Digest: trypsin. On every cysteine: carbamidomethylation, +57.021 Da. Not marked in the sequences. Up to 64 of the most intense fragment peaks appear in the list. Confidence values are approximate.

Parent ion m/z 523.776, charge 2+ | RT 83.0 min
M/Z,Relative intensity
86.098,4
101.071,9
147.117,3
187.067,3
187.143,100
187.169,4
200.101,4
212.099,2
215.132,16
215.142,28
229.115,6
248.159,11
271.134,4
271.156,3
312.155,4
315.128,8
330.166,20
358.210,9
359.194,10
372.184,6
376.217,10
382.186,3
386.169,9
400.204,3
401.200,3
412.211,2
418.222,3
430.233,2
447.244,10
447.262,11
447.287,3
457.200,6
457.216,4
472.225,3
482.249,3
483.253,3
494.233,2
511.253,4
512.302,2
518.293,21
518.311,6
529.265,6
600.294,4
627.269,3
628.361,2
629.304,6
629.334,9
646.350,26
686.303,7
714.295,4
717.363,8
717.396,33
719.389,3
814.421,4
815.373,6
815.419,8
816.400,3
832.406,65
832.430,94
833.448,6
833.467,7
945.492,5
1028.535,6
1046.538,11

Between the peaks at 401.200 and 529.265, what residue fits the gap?
Peak-to-peak difference 128.065; matches glutamine (Q), residue mass 128.059.

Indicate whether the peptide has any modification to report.
No.

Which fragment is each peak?
86.098 [immonium L/I]; 101.071 [immonium Q]; 187.143 [a2]; 200.101 [int AQ]; 215.142 [b2]; 248.159 [y2]; 312.155 [b3-H2O]; 315.128 [int DAQ]; 330.166 [b3]; 358.210 [y3-H2O]; 359.194 [y7++]; 372.184 [int AAQT]; 376.217 [y3]; 401.200 [b4]; 430.233 [y4-NH3]; 447.262 [y4]; 511.253 [b5-H2O]; 518.293 [y5]; 529.265 [b5]; 600.294 [b6]; 629.334 [y6-NH3]; 646.350 [y6]; 717.396 [y7]; 814.421 [y8-H2O]; 832.406 [y8]; 945.492 [y9]; 1046.538 [prec]

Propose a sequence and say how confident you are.
1) TLDAQAAQTK 0.99

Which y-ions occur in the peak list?
y2, y3, y4, y5, y6, y7, y8 and y9.